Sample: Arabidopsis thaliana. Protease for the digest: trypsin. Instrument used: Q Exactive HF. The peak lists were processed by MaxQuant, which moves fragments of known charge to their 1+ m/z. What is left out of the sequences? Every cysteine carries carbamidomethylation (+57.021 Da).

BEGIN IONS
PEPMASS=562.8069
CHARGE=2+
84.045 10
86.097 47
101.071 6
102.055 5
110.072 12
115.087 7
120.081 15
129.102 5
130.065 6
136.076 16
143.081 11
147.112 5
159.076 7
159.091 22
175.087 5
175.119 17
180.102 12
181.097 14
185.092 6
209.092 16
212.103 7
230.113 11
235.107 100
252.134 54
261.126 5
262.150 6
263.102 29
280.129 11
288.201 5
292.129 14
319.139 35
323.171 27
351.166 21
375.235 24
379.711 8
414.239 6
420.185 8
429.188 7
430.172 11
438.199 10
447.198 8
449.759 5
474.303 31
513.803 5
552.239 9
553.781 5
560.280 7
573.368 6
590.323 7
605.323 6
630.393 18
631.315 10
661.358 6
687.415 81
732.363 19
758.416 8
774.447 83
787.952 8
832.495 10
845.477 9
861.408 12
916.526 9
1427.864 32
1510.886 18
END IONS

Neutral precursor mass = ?
Taking the proton mass 1.00728 off the m/z and then multiplying by 2 gives 1123.599 Da.

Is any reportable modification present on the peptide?
Affirmative: cyclisation to pyroglutamate on the N-terminus.

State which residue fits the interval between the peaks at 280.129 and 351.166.
The residue mass of alanine (A) is 71.037, which matches the gap of 71.037.

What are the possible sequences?
#1 [Gln->pyro-Glu]-QPAASGGVVSLR	high, 99%

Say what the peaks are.
774.447 (y8), 687.415 (y7), 252.134 (a3), 86.097 (imm. L/I), 474.303 (y4), 263.102 (b3-NH3), 323.171 (a4), 375.235 (y3), 351.166 (b4), 732.363 (b9-H2O), 630.393 (y6), 175.119 (y1), 209.092 (b2), 181.097 (a2), 280.129 (b3), 230.113 (internal-AAS), 143.081 (internal-AA), 84.045 (a1), 438.199 (b5), 845.477 (y9), 552.239 (b7), 916.526 (y10), 420.185 (b5-H2O), 115.087 (internal-AA-CO), 159.076 (internal-AS), 212.103 (internal-AAS-H2O), 101.071 (imm. Q), 573.368 (y5), 414.239 (y9-H2O^2), 288.201 (y2), 449.759 (y10-H2O^2)

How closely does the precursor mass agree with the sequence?
Expected m/z 562.8066; deviation +0.6 ppm.